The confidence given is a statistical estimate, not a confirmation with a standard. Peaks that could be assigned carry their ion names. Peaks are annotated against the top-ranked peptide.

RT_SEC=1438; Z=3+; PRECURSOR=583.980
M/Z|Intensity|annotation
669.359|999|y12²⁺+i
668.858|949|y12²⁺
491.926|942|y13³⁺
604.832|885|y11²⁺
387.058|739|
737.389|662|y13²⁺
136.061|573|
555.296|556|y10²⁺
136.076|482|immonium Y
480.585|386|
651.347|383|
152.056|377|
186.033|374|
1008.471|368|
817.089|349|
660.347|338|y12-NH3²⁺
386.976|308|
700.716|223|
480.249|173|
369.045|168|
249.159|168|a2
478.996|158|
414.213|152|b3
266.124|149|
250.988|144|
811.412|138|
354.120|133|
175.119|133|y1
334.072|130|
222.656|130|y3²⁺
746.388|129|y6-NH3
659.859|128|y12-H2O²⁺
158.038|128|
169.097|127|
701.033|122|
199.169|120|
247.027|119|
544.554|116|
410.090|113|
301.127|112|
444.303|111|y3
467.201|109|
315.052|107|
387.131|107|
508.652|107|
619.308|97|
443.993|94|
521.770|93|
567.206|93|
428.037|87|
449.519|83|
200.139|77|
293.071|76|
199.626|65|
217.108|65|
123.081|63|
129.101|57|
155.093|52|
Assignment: LYHQVGAAFGFDRLR (0.90)
Mods: none
Theoretical neutral mass: 1748.9111 Da
Share of listed intensity explained: 47%
Cleavages seen: 6 of 14
Measured neutral mass: 1748.918 Da

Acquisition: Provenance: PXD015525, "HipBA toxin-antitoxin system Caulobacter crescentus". Sample from Caulobacter vibrioides NA1000. Sample conditions: strain: NA1000; material: cells; genotype: wild type; time: exponential phase; medium: PYE; extract: SCX fraction, IMAC phosphopeptide enrichment. Proteolysis was carried out with trypsin. The mass spectrometer used was Q Exactive, with HCD as the fragmentation method.